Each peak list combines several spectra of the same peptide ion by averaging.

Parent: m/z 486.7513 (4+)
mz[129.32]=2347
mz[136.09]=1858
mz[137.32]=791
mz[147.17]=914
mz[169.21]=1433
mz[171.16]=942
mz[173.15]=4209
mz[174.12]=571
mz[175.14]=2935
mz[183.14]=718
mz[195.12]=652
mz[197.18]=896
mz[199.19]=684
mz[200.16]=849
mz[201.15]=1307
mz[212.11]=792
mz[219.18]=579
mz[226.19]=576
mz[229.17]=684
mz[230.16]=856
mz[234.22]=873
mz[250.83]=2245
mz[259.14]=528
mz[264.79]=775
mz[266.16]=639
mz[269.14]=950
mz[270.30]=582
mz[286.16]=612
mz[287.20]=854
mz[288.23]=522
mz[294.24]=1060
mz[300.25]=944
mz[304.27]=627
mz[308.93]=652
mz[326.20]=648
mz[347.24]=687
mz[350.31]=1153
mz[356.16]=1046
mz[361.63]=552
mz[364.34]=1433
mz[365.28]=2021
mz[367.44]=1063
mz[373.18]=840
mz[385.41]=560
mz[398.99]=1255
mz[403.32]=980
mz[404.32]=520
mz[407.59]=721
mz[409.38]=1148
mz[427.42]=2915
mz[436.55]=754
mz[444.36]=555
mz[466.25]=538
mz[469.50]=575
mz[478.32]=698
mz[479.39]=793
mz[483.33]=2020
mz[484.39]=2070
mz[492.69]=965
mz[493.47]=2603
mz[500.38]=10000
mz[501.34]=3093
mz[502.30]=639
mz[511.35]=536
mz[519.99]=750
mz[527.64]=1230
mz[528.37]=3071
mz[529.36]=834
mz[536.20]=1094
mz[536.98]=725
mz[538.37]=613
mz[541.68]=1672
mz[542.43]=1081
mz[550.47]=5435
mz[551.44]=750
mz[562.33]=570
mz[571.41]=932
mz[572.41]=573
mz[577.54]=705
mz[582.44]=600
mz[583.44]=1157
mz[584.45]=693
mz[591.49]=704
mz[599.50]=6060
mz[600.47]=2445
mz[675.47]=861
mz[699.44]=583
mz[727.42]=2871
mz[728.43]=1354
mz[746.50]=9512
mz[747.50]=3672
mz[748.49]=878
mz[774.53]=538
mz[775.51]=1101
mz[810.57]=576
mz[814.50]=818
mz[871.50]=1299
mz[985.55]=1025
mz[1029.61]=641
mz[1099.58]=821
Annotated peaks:
imm Y 136.09
y1 175.14
b3++ 183.14
y4++ 250.83
b4++ 264.79
a2 266.16
y2-NH3 287.20
b2 294.24
b5++ or y5++ 300.25
y2 304.27
b3-H2O 347.24
b6++ 364.34
b3 365.28
y3 403.32
b8-H2O++ 427.42
y4-NH3 483.33
b9-H2O++ 484.39
b9++ 493.47
y4 500.38
y4 iso1 501.34
b4-NH3 511.35
b4 528.37
b4 iso1 529.36
b10++ 550.47
a5 571.41
y5 599.50
y5 iso1 600.47
b6 727.42
b6 iso1 728.43
y6 746.50
y6 iso1 747.50
b7 814.50
b8 871.50
b9 985.55
b10 1099.58
Proposed peptide: RHAYAQSGNNVFVPVER
ID confidence: 99%
Chemical formula: C85H130N28O25
Calculated monoisotopic mass: 1942.9762 Da
Matched intensity: 59%
Stretches of unproven order: R1-H2, A5-Q6

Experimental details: Sample from Zea mays. The fragments were produced by HCD. Fragment tolerance: 0.5 m/z.